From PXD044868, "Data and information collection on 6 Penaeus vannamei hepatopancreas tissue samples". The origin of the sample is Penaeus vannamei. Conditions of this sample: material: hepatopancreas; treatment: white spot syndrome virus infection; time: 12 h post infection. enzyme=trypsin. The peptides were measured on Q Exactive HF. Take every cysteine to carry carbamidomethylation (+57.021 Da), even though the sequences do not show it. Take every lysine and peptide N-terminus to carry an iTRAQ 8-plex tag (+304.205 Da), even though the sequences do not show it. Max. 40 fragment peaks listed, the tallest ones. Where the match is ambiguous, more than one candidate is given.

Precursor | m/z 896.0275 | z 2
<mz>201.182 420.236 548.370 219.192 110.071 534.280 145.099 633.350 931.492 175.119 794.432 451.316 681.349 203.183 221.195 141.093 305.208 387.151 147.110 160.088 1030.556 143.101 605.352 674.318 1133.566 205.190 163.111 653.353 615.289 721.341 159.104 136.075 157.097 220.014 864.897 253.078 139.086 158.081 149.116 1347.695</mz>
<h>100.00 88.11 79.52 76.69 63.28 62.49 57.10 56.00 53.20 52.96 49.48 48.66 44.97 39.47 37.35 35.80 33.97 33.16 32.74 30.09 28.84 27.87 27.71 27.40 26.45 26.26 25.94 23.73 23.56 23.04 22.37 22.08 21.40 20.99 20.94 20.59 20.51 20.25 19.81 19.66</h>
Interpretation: DNFLHVVNPK [99%]
Elemental formula: C68[13C]14H131N21[15N]2O21
Precursor error: +5.8 ppm
Matched intensity: 35%
Cleavages seen: 8 of 9
Species: Penaeus vannamei
Precursor neutral mass: 1790.040 Da
Stretches of unproven order: V7-N8
Ions assigned: Imm-H = 110.071 | b1 = 420.236 | y1 = 451.316 | b2 = 534.280 | y2 = 548.370 | a3 = 653.353 | b3 = 681.349 | b4 = 794.432 | b5 = 931.492 | b6 = 1030.556